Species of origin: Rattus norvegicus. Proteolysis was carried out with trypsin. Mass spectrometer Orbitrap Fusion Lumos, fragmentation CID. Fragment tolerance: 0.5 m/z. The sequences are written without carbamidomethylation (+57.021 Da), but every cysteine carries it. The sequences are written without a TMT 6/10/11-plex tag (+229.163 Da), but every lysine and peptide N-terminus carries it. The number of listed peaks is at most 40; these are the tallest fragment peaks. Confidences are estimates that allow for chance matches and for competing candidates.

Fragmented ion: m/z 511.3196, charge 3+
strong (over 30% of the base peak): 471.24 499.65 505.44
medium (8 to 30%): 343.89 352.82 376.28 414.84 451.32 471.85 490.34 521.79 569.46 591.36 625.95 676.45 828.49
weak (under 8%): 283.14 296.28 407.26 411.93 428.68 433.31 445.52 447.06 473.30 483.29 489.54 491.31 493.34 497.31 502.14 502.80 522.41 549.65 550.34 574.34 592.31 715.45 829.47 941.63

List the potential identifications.
- SLIDGILTNK [very strong]

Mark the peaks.
| m/z | ion |
|---|---|
| 296.28 | y(3)^2 |
| 352.82 | y(4)^2 |
| 376.28 | y(1) |
| 414.84 | b(6)^2 |
| 471.24 | b(7)^2 |
| 473.30 | y(2)-NH3 |
| 490.34 | y(2) |
| 491.31 | y(2) isotope |
| 505.44 | prec-H2O^3 |
| 521.79 | b(8)^2 |
| 574.34 | y(3)-NH3 |
| 591.36 | y(3) |
| 592.31 | y(3) isotope |
| 715.45 | b(5) |
| 828.49 | b(6) |
| 829.47 | b(6) isotope |
| 941.63 | b(7) |

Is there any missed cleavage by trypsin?
Missed cleavages: none.

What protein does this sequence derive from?
17-beta-hydroxysteroid dehydrogenase 13 (Hsd17b13, Q5M875), residues 245 to 254.

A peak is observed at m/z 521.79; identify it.
m/z 521.79 corresponds to b(8)^2, i.e. the first 8 residues (SLIDGILT), charge 2+.